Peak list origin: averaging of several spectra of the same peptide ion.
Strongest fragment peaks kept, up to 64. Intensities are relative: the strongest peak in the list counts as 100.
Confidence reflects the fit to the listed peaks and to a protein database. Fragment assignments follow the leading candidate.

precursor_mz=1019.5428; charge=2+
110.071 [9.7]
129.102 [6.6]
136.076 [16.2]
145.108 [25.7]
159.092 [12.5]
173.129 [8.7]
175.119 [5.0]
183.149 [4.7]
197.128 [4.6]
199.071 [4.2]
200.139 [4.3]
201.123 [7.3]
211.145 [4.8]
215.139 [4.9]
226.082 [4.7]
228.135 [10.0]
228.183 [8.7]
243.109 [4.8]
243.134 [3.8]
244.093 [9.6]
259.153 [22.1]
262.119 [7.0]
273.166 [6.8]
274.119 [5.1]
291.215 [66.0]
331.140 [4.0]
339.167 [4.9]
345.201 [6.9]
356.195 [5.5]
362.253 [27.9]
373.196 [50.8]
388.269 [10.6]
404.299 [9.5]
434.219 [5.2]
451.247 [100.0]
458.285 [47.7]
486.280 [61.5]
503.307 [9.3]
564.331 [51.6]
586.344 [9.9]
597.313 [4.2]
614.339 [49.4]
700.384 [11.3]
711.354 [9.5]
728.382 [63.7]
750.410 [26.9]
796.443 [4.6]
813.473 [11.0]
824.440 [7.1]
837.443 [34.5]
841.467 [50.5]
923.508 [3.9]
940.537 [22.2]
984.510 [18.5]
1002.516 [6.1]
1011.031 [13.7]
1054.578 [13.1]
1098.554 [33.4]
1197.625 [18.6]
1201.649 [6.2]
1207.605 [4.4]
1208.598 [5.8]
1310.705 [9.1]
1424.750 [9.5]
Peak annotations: 291.215 y1 +K[+144.1021], 451.247 y2 +C[+57.0215], 564.331 y3 +I, 750.410 y4 +W, 837.443 y5 +S, 984.510 y6 +F, 1098.554 y7 +N, 1197.625 y8 +V, 1310.705 y9 +L, 1424.750 y10 +N, 259.153 b1 +[+144.1021]-N, 373.196 b2 +N, 486.280 b3 +L, 614.339 b4 +Q, 728.382 b5 +N, 841.467 b6 +L, 940.537 b7 +V, 1054.578 b8 +N, 1201.649 b9 +F, 434.219 y2-NH3, 597.313 b4-NH3, 711.354 b5-NH3, 824.440 b6-NH3, 923.508 b7-NH3, 345.201 a2, 458.285 a3, 586.344 a4, 700.384 a5, 813.473 a6, 1011.031 precursor-NH3++, 200.139 NL-CO internal, 228.135 NL internal, 243.109 QN internal, 262.119 NF internal, 274.119 SW internal, 356.195 NLQ internal, 159.092 W immonium, 145.108 whole tag
Top candidate: [+144.1021]-NNLQNLVNFSWIC[+57.0215]K[+144.1021], probability 0.99
Mods: an iTRAQ 4-plex tag on the N-terminus, carbamidomethylation on C13 and an iTRAQ 4-plex tag on K14
Molecular formula: C86[13C]6H144N24[15N]2O24S
Calculated mass: 2037.0710 Da
Matched intensity: 82%
Residues whose order the peaks leave open: none

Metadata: Derived from Plasmodium falciparum. Fragmentation: HCD.